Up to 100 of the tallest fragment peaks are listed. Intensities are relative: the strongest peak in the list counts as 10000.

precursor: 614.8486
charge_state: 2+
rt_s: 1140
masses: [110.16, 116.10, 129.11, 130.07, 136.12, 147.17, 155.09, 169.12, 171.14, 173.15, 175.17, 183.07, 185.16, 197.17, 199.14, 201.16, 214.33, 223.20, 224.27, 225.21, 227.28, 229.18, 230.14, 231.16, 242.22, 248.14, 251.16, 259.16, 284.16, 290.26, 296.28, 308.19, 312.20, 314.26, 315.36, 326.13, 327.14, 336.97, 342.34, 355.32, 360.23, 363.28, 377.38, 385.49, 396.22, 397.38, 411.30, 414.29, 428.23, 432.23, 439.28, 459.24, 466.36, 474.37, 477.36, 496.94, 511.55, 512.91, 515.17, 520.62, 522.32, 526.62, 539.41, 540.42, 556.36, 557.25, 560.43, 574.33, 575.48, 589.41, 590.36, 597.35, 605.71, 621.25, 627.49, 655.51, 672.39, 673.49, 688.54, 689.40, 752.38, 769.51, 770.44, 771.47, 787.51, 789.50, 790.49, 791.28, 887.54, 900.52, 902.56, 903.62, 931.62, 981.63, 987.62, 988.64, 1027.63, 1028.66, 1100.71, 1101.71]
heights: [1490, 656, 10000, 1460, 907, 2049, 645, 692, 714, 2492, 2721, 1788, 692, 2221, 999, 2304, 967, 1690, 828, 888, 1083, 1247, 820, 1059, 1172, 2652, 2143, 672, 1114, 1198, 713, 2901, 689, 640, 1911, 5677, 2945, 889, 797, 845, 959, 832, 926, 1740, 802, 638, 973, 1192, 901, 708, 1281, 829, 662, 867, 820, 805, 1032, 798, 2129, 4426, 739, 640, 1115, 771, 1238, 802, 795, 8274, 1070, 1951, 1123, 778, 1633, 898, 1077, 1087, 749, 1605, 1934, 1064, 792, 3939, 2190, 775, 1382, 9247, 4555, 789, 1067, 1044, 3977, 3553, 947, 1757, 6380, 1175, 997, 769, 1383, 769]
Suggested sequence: KISINVPNDTK (prob. 0.99)
Elemental formula: C53H93N15O18
Monoisotopic mass: 1227.6823 Da
Mass error: +0.3 ppm
Intensity explained: 31%
Bond coverage: 10 of 10
Protein match: Small heat shock protein ibp (ibp, P57640)
Observed mass: 1227.683 Da
Stretches of unproven order: none
Peak labels:
y1-H2O: 129.11
y5: 574.33
y9: 987.62
y2: 248.14
y1: 147.17
b9: 981.63
y6: 673.49
y10: 1100.71
y7: 787.51
b5: 556.36
a4: 414.29
y9 isotope: 988.64
b2: 242.22
b5-NH3: 539.41
b6: 655.51
y5 isotope: 575.48
y2-NH3: 231.16
y8: 900.52
a2: 214.33
b2-NH3: 225.21
y3: 363.28
y4-H2O: 459.24
y4: 477.36
b7: 752.38
y10 isotope: 1101.71
b3-NH3: 312.20

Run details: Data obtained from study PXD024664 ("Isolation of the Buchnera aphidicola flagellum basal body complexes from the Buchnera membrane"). The sample comes from Buchnera aphidicola str. APS (Acyrthosiphon pisum). Tests a procedure to isolate flagellum basal body complexes from the membrane of the aphid endosymbiont Buchnera aphidicola. Samples were taken at five successive purification steps (lysate, pH 10, first spin, third spin, final pellet) and analysed by proteomics to follow the enrichment of flagellum-related proteins. Experimental condition: strain: APS (symbiont of Acyrthosiphon pisum); material: Buchnera cells isolated from pea aphids; host: Acyrthosiphon pisum line LSR1, 4th instar. Proteins were subjected to digestion with trypsin. For these measurements the instrument was Orbitrap Fusion. Fragments were measured at unit resolution, so match them within 0.5 m/z.